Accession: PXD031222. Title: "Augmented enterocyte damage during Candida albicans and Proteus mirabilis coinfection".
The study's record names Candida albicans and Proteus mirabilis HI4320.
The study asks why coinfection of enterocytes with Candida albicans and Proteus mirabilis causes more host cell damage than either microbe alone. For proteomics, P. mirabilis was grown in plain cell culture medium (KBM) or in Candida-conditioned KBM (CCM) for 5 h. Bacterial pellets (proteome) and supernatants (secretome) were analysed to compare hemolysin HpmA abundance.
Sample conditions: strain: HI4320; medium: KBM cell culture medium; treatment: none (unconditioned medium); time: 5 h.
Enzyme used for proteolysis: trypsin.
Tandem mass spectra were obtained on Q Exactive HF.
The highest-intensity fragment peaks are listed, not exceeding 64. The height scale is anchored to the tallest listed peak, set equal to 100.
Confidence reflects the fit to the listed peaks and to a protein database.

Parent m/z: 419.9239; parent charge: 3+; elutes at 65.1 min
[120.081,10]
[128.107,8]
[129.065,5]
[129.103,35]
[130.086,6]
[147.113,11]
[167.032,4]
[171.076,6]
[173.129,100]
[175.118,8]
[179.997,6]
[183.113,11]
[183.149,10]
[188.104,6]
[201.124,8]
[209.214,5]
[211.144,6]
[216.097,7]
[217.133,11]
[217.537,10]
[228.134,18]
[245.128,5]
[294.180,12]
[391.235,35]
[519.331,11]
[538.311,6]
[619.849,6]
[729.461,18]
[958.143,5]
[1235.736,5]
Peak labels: 147.11: y1 | 294.18: y2 | 391.24: y3 | 519.33: y4 | 729.46: y6 | 201.12: b2 | 129.10: y1-H2O | 130.09: y1-NH3 | 183.11: b2-H2O | 173.13: a2 | 183.15: int. PI-CO | 188.10: int. NT-CO | 211.14: int. PI | 216.10: int. NT | 217.13: int. PF-CO | 228.13: int. IN | 245.13: int. PF | 120.08: imm. F
Hits:
#1 SLINTPIKPFK (confident)
Elemental formula: C60H100N14O15
Calculated mass: 1256.7493 Da
Error: +0.5 ppm
Share of listed intensity explained: 81%
Backbone bonds with an ion: 6 of 10
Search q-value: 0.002
Organism: Proteus mirabilis
Measured neutral mass: 1256.750 Da
Stretches of unproven order: S1-L2, I3-T5, P6-I7